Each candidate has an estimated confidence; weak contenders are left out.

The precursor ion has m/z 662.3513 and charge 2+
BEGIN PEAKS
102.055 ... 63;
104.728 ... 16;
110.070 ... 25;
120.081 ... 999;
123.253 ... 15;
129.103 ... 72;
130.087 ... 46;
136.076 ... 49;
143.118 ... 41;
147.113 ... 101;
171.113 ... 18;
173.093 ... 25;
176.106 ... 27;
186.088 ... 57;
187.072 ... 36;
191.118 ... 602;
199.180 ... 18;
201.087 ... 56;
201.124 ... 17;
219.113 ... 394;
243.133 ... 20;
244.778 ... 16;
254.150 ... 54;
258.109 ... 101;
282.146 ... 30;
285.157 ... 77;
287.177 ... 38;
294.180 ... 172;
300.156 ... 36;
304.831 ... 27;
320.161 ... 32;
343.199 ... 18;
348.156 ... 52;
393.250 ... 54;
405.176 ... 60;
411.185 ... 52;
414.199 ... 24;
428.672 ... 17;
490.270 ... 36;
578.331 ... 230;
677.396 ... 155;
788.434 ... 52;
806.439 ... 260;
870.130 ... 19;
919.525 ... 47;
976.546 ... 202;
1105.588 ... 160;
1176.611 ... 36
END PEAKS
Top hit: FAEGIEVGQVFK [99%]
Elemental formula: C62H94N14O18; Calculated monoisotopic mass: 1322.6871 Da; Share of listed intensity explained: 90%; Cleavages seen: 9 of 11; Protein match: Proline--tRNA ligase (proS, O31755); Protein positions: 402-413; Precursor neutral mass: 1322.688 Da; Residues the ladder does not order: F1-A2, G8-Q9
Identified fragments: y1 (147.113); y2 (294.180); y3 (393.250); y5 (578.331); y6 (677.396); y7 (806.439); y8 (919.525); y9 (976.546); y10 (1105.588); b2 (219.113); b3 (348.156); b4 (405.176); y1-H2O (129.103); y1-NH3 (130.087); y7-H2O (788.434); a2 (191.118); a3 (320.161); int(GI-CO) (143.118); int(GI) (171.113); int(AE-CO) (173.093); int(GQ) (186.088); int(EG) (187.072); int(AE) (201.087); int(IE) (243.133); int(AEG) (258.109); int(EGI-H2O) (282.146); int(VGQ) (285.157); int(EGI) (300.156); int(EVGQ) (414.199); immonium E (102.055); immonium F (120.081)

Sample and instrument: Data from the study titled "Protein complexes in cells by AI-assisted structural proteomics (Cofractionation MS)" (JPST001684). Organism(s): Bacillus subtilis subsp. subtilis str. 168. Sample conditions: strain: 168. Protease: trypsin. The data come from Q Exactive.